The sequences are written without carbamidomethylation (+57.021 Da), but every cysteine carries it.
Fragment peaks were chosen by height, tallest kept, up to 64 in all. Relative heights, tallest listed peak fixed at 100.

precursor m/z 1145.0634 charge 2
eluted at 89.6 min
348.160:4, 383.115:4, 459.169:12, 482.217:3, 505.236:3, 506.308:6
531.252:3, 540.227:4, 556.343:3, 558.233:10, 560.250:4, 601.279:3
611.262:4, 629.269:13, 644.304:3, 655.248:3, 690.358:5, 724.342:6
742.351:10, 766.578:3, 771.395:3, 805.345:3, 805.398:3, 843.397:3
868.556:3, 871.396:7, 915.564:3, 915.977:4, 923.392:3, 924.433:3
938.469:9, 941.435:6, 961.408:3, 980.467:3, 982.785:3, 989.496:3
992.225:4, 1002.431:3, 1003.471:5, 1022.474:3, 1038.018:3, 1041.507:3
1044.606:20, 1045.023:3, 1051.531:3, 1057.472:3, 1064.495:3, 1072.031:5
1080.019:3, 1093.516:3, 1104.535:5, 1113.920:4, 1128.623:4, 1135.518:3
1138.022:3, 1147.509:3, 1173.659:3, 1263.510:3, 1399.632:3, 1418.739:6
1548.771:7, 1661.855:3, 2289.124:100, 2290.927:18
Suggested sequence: EEEAVAIEMNEPVQLTFALR
Conf.: good, 90%
Mods: none
Formula: C100H161N25O34S
Monoisotopic mass: 2288.1358 Da
Cleavages seen: 9 of 19
Protein: Proliferating cell nuclear antigen (PCNA, Q3ZBW4)
Order not shown by the fragments: E1-A4, P12-T16, F17-R20
Annotation:
348.160:4 (n/a), 383.115:4 (n/a), 459.169:12 (b4), 482.217:3 (n/a), 505.236:3 (n/a), 506.308:6 (y4)
531.252:3 (n/a), 540.227:4 (b5-H2O), 556.343:3 (n/a), 558.233:10 (b5), 560.250:4 (n/a), 601.279:3 (a6)
611.262:4 (b6-H2O), 629.269:13 (b6), 644.304:3 (n/a), 655.248:3 (n/a), 690.358:5 (n/a), 724.342:6 (b7-H2O)
742.351:10 (b7), 766.578:3 (n/a), 771.395:3 (n/a), 805.345:3 (n/a), 805.398:3 (n/a), 843.397:3 (a8)
868.556:3 (n/a), 871.396:7 (b8), 915.564:3 (n/a), 915.977:4 (y16(2+)), 923.392:3 (n/a), 924.433:3 (n/a)
938.469:9 (n/a), 941.435:6 (n/a), 961.408:3 (n/a), 980.467:3 (n/a), 982.785:3 (n/a), 989.496:3 (n/a)
992.225:4 (n/a), 1002.431:3 (b9), 1003.471:5 (n/a), 1022.474:3 (n/a), 1038.018:3 (n/a), 1041.507:3 (n/a)
1044.606:20 (y9), 1045.023:3 (n/a), 1051.531:3 (n/a), 1057.472:3 (n/a), 1064.495:3 (n/a), 1072.031:5 (y19-NH3(2+))
1080.019:3 (n/a), 1093.516:3 (n/a), 1104.535:5 (n/a), 1113.920:4 (n/a), 1128.623:4 (n/a), 1135.518:3 (n/a)
1138.022:3 (n/a), 1147.509:3 (n/a), 1173.659:3 (y10), 1263.510:3 (n/a), 1399.632:3 (n/a), 1418.739:6 (y12)
1548.771:7 (n/a), 1661.855:3 (n/a), 2289.124:100 (precursor), 2290.927:18 (n/a)

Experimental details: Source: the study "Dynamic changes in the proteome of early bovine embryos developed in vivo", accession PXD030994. The biological source of the sample is Bos taurus. The study follows proteome changes across preimplantation development of bovine embryos produced in vivo in superovulated, inseminated donor cows. Pools of embryos at successive stages (8-12 cell, morula, compact morula, blastocyst in these runs) were compared by label-free spectral counting, with pairwise comparisons between consecutive stages. Experimental condition: strain: Holstein (donor dams); material: pooled embryos; setting: developed in vivo; time: blastocyst. The protein sample was treated with trypsin for digestion. These spectra were measured on timsTOF Pro.